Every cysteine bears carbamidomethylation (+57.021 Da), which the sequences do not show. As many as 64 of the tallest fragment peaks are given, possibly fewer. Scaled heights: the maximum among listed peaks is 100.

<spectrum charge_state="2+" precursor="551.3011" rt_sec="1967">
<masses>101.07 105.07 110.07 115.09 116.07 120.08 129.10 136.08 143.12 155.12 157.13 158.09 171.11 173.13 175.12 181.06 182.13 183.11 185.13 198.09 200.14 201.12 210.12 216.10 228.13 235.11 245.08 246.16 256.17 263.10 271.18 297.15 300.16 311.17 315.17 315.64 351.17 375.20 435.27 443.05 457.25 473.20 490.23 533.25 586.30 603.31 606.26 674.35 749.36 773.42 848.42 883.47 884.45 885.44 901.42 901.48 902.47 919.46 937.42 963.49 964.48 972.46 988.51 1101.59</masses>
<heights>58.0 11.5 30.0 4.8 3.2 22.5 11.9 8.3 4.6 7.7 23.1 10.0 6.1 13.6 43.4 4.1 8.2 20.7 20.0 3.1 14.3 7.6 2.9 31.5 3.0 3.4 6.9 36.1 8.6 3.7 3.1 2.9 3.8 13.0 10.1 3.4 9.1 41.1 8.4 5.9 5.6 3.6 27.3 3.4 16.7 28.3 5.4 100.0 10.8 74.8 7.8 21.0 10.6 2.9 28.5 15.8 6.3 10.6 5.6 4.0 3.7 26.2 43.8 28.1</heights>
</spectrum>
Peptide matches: {"ISQVALDEAR": 0.99}
Modified residues: none
Formula: C46H80N14O17
Calculated mass: 1100.5826 Da
Precursor mass error: +4.6 ppm
Explained intensity: 67%
Cleavages seen: 9 of 9
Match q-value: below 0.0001
Source protein: DNA topoisomerase 1 (topA, A0AAE6ISX4)
Fragment ions:
ion	m/z
imm Q	101.07
int(VA-CO)	143.12
y1-NH3	158.09
int(VA)	171.11
a2	173.13
y1	175.12
b2-H2O	183.11
int(SQ-H2O)	198.09
int(QV-CO)	200.14
b2	201.12
int(SQ)	216.10
int(QV)	228.13
int(DE)	245.08
y2	246.16
int(SQV-H2O)	297.15
int(ALD)	300.16
b3-H2O	311.17
int(SQV)	315.17
y3	375.20
y4-NH3	473.20
y4	490.23
y5	603.31
y6	674.35
y7	773.42
y8-H2O	883.47
y8-NH3	884.45
y8	901.48
y9	988.51
parent	1101.59
Probably co-isolated: AIAVYPQGER (2+, m/z 552.30): b2 185.13, b3 256.17, y5 586.30, y6 749.36, y8 919.46

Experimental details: The sample was digested using trypsin. Instrument of acquisition: Q Exactive.